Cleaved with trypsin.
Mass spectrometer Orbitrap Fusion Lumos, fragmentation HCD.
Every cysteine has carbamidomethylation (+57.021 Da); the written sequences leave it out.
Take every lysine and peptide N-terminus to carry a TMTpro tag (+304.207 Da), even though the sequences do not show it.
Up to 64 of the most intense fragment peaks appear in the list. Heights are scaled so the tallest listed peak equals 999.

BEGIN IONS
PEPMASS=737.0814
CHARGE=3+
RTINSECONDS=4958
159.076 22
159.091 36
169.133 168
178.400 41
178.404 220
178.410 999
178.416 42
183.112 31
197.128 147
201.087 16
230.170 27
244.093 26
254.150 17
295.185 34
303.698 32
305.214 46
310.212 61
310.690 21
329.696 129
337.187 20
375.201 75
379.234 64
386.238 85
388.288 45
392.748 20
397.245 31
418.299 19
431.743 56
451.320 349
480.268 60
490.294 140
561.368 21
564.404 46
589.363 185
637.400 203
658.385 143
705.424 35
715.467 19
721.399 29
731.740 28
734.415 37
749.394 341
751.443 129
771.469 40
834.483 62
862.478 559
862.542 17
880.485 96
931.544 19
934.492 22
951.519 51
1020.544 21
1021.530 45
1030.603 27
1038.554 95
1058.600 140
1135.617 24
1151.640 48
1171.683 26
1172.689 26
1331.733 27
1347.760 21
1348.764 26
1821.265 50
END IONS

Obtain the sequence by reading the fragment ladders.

Neutral precursor mass: 2208.222 Da, from m/z 737.0814 at charge 3+.

y ladder (C-terminus first), start = water + proton (19.018):
y1 451.320: +432.302 = K(+304.21)
y2 637.400: +186.080 = W
y3 751.443: +114.043 = N
y4 880.485: +129.042 = E
y5 951.519: +71.034 = A
y6 1038.554: +87.035 = S
y7 1151.640: +113.086 = L/I
y9 1347.760: +196.120 = possibly P + V (order not shown)
End of the y ladder to MH+: 861.47 = an unresolved gap

For the b series, read from the N-terminus and start from a proton (1.007):
b2 490.294: +489.287 = possibly A + N, or G + Q, after taking off the terminal +304.21 (order not shown)
b3 589.363: +99.069 = V
b4 749.394: +160.031 = C(+57.02)
b5 862.478: +113.084 = L/I
b7 1058.600: +196.122 = possibly P + V (order not shown)
b8 1171.683: +113.083 = L/I

Putting the steps together: {489.287}VCL{196.122}LSAENWK. This is not a full sequence. L stands for leucine or isoleucine, which have the same mass.

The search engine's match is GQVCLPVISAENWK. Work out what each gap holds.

Gap 489.287 -> (+304.21)-GQ (489.287)
Gap 196.122 -> PV (196.121)
Whole peptide: calculated 2208.222 Da, measured 2208.222.

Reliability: almost certain, 99%
Ion assignments:
b5: 862.478
y1: 451.320
b4: 749.394
y2: 637.400
b3: 589.363
internal-PV-CO: 169.133
internal-PV: 197.128
b7: 1058.600
b2: 490.294
y3: 751.443
y4: 880.485
y6: 1038.554
a5: 834.483
internal-LPV: 310.212
y4-H2O^2+: 431.743
y5: 951.519
y7: 1151.640
whole tag: 305.214
y6-NH3: 1021.530
y3-NH3: 734.415
imm W: 159.091
internal-PVIS: 397.245
a4: 721.399
a7: 1030.603
internal-EN: 244.093
y9 iso1: 1348.764
b8 iso1: 1172.689
b8: 1171.683
internal-SA: 159.076
y5-NH3: 934.492
y9: 1347.760
a3: 561.368
y2-NH3^2+: 310.690
y6-H2O: 1020.544
internal-AE: 201.087